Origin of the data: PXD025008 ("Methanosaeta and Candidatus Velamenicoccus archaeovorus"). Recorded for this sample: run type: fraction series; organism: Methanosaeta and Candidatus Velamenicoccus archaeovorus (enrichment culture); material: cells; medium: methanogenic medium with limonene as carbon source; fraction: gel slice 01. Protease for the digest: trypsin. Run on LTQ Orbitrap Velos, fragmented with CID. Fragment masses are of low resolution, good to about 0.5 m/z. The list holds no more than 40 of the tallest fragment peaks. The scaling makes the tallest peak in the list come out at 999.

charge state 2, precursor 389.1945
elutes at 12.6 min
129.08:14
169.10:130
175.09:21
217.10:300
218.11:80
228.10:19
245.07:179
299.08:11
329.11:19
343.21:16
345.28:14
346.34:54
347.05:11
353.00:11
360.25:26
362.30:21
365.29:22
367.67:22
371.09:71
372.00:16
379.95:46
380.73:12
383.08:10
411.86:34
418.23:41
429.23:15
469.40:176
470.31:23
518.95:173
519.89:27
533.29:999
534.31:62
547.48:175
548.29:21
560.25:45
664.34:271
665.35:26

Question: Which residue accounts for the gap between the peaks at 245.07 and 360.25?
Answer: A residue mass of 115.03, that of aspartate (D), matches the observed gap of 115.18.

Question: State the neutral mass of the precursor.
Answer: Neutral mass: 776.374 Da; formula: (m/z − 1.00728) × 2.

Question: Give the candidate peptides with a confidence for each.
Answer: IMDAEAK
Posterior probability: 99%
Next best: none in contention

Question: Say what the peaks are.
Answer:
| m/z | ion |
|---|---|
| 533.29 | y5 |
| 217.10 | a2 |
| 664.34 | y6 |
| 245.07 | b2 |
| 218.11 | y2 |
| 534.31 | y5 iso1 |
| 560.25 | b5 |
| 418.23 | y4 |
| 665.35 | y6 iso1 |
| 360.25 | b3 |

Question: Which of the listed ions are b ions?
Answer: b2, b3 and b5.

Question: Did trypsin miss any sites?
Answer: Missed cleavages: none.

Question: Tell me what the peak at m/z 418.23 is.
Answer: m/z 418.23, ion y4, the last 4 residues (AEAK), charge 1+.

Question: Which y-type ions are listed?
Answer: y2, y4, y5 and y6.